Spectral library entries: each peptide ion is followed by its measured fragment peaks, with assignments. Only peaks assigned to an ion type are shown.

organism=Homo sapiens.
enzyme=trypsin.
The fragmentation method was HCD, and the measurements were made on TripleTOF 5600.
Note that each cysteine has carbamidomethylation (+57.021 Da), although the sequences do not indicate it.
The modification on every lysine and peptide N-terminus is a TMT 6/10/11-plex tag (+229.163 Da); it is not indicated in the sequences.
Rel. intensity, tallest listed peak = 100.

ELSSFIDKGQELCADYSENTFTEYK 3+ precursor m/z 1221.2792
m=120.081 h=11 immonium F; m=136.076 h=8 immonium Y
m=230.170 h=100 intact tag; m=331.219 h=20 a1+
m=359.213 h=31 b1+; m=376.276 h=28 y1+
m=472.300 h=15 b2+; m=539.340 h=17 y2+
m=559.330 h=11 b3+; m=628.347 h=8 b4-H2O+
m=646.359 h=15 b4+; m=668.381 h=17 y3+
m=765.440 h=7 a5+; m=769.426 h=14 y4+
m=782.448 h=6 b10++; m=793.433 h=16 b5+
m=906.517 h=11 b6+; m=916.497 h=9 y5+
m=1021.542 h=16 b7+
How sure: very high, 99%

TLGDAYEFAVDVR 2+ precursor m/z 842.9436
m=120.081 h=29 immonium F; m=136.076 h=23 immonium Y
m=158.092 h=9 y1-NH3+; m=175.119 h=52 y1+
m=230.170 h=80 intact tag; m=257.161 h=11 y2-NH3+
m=274.187 h=100 y2+; m=303.223 h=10 a1+
m=331.218 h=25 b1+; m=444.302 h=9 b2+
m=616.349 h=32 b4+; m=687.387 h=23 b5+
m=822.458 h=7 a6+; m=850.450 h=11 b6+
m=979.491 h=21 b7+; m=1069.527 h=10 y9+
m=1126.560 h=7 b8+
How sure: very high, 99%

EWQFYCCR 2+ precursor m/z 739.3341
m=120.081 h=9 immonium F; m=133.043 h=6 immonium C(cam)
m=136.076 h=11 immonium Y; m=158.093 h=6 y1-NH3+
m=159.092 h=12 immonium W; m=175.119 h=14 y1+
m=230.171 h=100 intact tag; m=331.219 h=9 a1+
m=359.214 h=11 b1+; m=478.157 h=3 y3-NH3+
m=545.297 h=4 b2+; m=673.357 h=10 b3+
m=820.427 h=4 b4+
How sure: very high, 98%